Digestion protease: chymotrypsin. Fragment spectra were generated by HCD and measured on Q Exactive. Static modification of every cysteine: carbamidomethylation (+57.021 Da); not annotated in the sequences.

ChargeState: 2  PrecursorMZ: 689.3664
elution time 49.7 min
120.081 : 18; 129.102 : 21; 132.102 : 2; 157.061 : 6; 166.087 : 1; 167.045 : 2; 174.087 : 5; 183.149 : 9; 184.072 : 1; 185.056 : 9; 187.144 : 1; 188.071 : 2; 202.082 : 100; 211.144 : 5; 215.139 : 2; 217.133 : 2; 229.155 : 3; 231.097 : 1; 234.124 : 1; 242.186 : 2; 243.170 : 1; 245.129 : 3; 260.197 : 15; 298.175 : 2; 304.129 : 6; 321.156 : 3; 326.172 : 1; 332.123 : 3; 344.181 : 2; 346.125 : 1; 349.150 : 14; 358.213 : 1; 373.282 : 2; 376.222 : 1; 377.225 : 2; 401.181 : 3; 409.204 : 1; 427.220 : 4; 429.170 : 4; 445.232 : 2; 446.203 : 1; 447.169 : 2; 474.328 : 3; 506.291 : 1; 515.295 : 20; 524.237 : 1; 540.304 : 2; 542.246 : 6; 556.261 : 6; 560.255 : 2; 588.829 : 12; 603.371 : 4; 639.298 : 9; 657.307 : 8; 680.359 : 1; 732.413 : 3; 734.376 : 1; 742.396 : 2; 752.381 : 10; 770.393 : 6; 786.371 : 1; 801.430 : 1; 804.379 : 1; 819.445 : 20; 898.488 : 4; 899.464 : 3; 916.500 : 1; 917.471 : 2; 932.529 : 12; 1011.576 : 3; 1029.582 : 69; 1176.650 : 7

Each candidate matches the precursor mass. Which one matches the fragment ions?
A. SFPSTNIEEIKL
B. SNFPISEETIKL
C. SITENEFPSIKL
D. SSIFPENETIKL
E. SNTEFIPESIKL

B fits best. Matched b and y ions stand at 3 for A, 15 for B, 3 for C, 5 for D and 6 for E.

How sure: very strong, 99%
Marked peaks: 120.081 imm(F) | 132.102 y1 | 174.087 a2 | 183.149 int(PI-CO) | 184.072 b2-H2O | 185.056 b2-NH3 | 187.144 int(TI-CO) | 202.082 b2 | 211.144 int(PI) | 215.139 int(TI) | 217.133 int(FP-CO) | 231.097 int(ET) | 242.186 y2-H2O | 243.170 y2-NH3 | 245.129 int(FP) | 260.197 y2 | 298.175 int(PIS) | 321.156 a3 | 326.172 int(ETI-H2O) | 332.123 b3-NH3 | 344.181 int(ETI) | 346.125 int(SEE) | 349.150 b3 | 358.213 int(FPI) | 373.282 y3 | 427.220 int(PISE) | 446.203 b4 | 447.169 int(SEET) | 474.328 y4 | 506.291 y9-H2O 2+ | 515.295 y9 2+ | 556.261 int(PISEE) | 588.829 y10 2+ | 603.371 y5 | 657.307 int(PISEET) | 680.359 prec-H2O 2+ | 732.413 y6 | 801.430 y7-H2O | 819.445 y7 | 932.529 y8 | 1011.576 y9-H2O | 1029.582 y9 | 1176.650 y10